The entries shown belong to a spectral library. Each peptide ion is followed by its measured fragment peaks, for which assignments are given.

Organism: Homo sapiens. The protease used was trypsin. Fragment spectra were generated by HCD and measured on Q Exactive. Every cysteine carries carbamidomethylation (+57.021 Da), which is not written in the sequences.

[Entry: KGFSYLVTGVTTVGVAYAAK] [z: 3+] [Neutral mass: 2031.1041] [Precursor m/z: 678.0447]
143.118 (29)
147.113 (57) y1
157.097 (25) int(GV)
159.092 (25)
167.081 (15)
171.077 (17)
173.128 (56)
175.120 (56)
181.097 (16)
183.112 (35)
183.149 (18)
185.092 (41) int(TT-H2O)
185.165 (19) int(LV-CO)
186.124 (23) b2
187.144 (32)
197.129 (34)
199.180 (15)
200.140 (15) y2-H2O
201.123 (40) y2-NH3
203.103 (16) int(TT)
204.135 (18)
207.112 (34) int(FS-CO)
213.160 (16) int(LV)
215.139 (17)
217.082 (17)
218.150 (38) y2
223.108 (18)
228.134 (33) int(GVA)
233.164 (32)
235.106 (62) int(FS)
240.135 (23) int(VTG-H2O)
254.150 (15)
258.145 (27) int(VTG)
272.172 (33)
289.186 (48) y3
292.130 (17) int(GFS)
296.196 (23)
299.172 (17)
306.146 (22) int(AYA)
334.177 (17) int(VAY)
341.182 (23)
391.199 (16) int(GVAY)
434.242 (15) y4-H2O
439.741 (26) b8-H2O^2+
446.272 (18)
452.251 (56) y4
468.254 (23) b9-H2O^2+
523.287 (53) y5
533.273 (17)
583.283 (27) b5
619.339 (43) y13^2+
622.357 (21) y6
696.372 (64) b6
706.435 (31)
743.478 (21)
778.444 (55) y8
795.439 (53) b7
871.537 (15)
879.490 (41) y9
896.493 (19) b8
935.499 (20) b9-H2O
953.509 (100) b9
980.537 (43) y10
1052.578 (32) b10
END
Match probability: 99%

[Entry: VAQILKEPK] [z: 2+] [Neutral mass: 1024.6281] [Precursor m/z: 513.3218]
72.081 (100) imm V
74.061 (9)
84.045 (26) imm E-H2O
84.081 (46) imm K-NH3
86.097 (86) imm L/I
87.056 (6)
89.071 (7)
101.071 (61) imm Q
101.108 (8) imm K
102.055 (23) imm E
110.071 (22)
120.081 (10)
129.102 (75) y1-H2O
130.086 (11) y1-NH3
133.043 (8)
136.075 (33)
143.118 (45) a2
147.113 (26) y1
171.113 (31) b2
175.119 (20)
183.076 (7)
185.165 (25)
197.128 (8)
200.103 (23) int(AQ)
213.160 (13)
214.154 (9)
221.104 (6)
226.155 (16) y2-H2O
228.134 (5)
232.111 (11)
234.145 (8)
242.150 (6) y4-H2O^2+
242.186 (10) int(LK)
244.165 (68) y2
247.107 (21)
265.118 (12)
275.102 (5)
299.171 (28) b3
313.187 (7) int(AQI)
348.187 (8)
355.197 (20) y3-H2O
371.229 (7) int(LKE)
373.209 (7) y3
412.256 (6) b4
419.263 (15) y7-H2O^2+
419.757 (19) y7-NH3^2+
458.236 (10)
461.275 (5)
463.788 (12) y8^2+
484.312 (14) int(ILKE)
501.302 (11) y4
532.310 (6)
595.345 (10)
603.347 (6)
612.369 (5)
614.386 (23) y5
683.409 (8)
714.357 (7)
727.471 (20) y6
782.483 (5) b7
813.419 (12)
838.501 (5) y7-NH3
855.529 (7) y7
926.572 (5) y8
END
Match probability: 99%